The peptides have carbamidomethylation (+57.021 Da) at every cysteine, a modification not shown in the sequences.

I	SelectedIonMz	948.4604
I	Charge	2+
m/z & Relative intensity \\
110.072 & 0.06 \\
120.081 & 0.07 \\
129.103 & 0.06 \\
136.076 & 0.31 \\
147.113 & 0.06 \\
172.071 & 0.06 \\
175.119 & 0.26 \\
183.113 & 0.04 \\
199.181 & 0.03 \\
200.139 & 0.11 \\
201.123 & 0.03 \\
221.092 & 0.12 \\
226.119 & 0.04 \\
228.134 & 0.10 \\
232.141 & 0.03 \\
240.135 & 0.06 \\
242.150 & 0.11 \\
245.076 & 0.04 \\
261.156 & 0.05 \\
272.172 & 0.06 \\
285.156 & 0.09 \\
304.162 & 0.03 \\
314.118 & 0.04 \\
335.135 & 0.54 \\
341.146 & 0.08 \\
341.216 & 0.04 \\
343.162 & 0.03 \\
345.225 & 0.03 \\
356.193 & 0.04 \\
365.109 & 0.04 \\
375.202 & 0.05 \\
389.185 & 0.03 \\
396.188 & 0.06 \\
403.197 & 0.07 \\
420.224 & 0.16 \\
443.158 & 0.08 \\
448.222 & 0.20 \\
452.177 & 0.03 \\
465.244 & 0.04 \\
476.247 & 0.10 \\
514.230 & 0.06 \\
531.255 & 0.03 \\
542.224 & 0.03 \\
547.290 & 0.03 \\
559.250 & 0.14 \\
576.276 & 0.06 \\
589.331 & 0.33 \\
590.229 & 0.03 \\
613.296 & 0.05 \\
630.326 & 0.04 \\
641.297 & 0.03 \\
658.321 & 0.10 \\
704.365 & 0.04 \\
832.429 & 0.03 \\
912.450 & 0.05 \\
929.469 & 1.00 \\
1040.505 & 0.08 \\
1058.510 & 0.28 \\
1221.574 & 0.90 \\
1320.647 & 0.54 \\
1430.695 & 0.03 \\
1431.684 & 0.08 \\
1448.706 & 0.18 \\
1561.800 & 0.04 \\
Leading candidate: YGNLQVYEPQDITAER
Estimated probability: 99%
Modifications: none | Formula: C83H126N22O29 | Precursor mass error: +0.1 ppm | Share of listed intensity explained: 83% | Bonds covered: 13 of 15 | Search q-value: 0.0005 | Species: Spodoptera frugiperda
Marked peaks: 136.076 (Imm-Y), 172.071 (internal GN), 175.119 (y1), 200.139 (internal NL-CO), 221.092 (b2), 226.119 (internal PQ), 228.134 (internal NL), 242.150 (internal LQ), 285.156 (internal GNL), 304.162 (y2), 335.135 (b3), 341.146 (internal PQD), 341.216 (internal LQV), 356.193 (internal NLQ), 375.202 (y3), 420.224 (a4), 448.222 (b4), 465.244 (y8++), 476.247 (y4), 559.250 (b5-NH3), 576.276 (b5), 589.331 (y5), 658.321 (b6-NH3), 704.365 (y6), 912.450 (y8-NH3), 929.469 (y8), 1040.505 (y9-H2O), 1058.510 (y9), 1221.574 (y10), 1320.647 (y11), 1430.695 (y12-H2O), 1431.684 (y12-NH3), 1448.706 (y12), 1561.800 (y13)

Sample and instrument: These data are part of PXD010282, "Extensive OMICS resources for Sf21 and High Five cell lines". The study covers Spodoptera frugiperda and Trichoplusia ni. Conditions of this sample: strain: Sf21; material: cells; extract: tryptic peptides, high pH reversed-phase prefractionated; method: MaxQuant Andromeda peak list, HCD FTMS. Digestion of the proteins employed trypsin. Processing: isotope clusters collapsed and converted to charge 1; other peaks left as measured.